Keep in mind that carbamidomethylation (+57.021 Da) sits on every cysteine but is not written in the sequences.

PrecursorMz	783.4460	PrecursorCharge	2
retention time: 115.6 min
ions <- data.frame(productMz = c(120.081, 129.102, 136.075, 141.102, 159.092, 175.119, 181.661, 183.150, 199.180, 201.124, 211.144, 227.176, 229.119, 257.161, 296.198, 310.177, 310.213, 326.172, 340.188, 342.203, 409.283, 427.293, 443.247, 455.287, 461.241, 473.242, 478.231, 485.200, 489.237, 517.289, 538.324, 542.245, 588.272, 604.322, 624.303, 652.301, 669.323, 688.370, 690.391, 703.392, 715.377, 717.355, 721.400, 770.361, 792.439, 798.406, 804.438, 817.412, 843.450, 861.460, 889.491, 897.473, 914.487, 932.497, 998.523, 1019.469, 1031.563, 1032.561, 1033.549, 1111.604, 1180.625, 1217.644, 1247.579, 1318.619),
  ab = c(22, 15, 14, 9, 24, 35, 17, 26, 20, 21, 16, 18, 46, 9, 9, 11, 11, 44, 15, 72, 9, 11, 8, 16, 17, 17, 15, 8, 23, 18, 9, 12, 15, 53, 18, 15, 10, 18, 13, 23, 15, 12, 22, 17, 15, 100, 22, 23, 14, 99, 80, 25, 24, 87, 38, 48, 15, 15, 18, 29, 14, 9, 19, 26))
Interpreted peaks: y2 +YK (310.177) | y3 +Y (473.242) | y4 +D (588.272) | y6 +PL (798.406) | y7 +V (897.473) | y8 +T (998.523) | y9 +L (1111.604) | b2 +LD (229.119) | b3 +L (342.203) | b4 +L (455.287) | y1-H2O (129.102) | a2 (201.124) | a4 (427.293) | int(VPL) (310.213) | int(PLD) (326.172) | int(PLDY) (489.237) | int(PLDYY) (652.301) | imm. Y (136.075)
Rank 1: LDLLLTVPLDYYK
Chance of being right: 99%
Monoisotopic mass: 1564.8752 Da
Mass error: +1.4 ppm
Matched intensity: 33%
Backbone bonds with an ion: 9 of 12
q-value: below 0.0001
Taxon: Mycobacterium tuberculosis
Measured neutral mass: 1564.877 Da
Likely also present: KYDAPLESDIDAVAGTVSGWVR, 3+, precursor 783.73. Ions: y1 (175.119) | b4 (478.231) | y4 (517.289) | y5 (604.322) | b6 (688.370) | y6 (703.392) | y7 (804.438) | b7 (817.412) | y8 (861.460) | y9 (932.497) | b9 (1019.469) | y10 (1031.563) | b11 (1247.579) | b12 (1318.619)

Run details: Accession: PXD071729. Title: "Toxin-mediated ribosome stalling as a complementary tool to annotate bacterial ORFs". This sample is of Mycobacterium tuberculosis H37Rv origin. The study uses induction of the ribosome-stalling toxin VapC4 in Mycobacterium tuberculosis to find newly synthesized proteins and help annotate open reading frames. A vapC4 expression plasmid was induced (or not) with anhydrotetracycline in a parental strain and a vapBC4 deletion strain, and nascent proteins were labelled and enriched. The protein sample was treated with trypsin for digestion. What were the spectra measured on? Orbitrap Eclipse.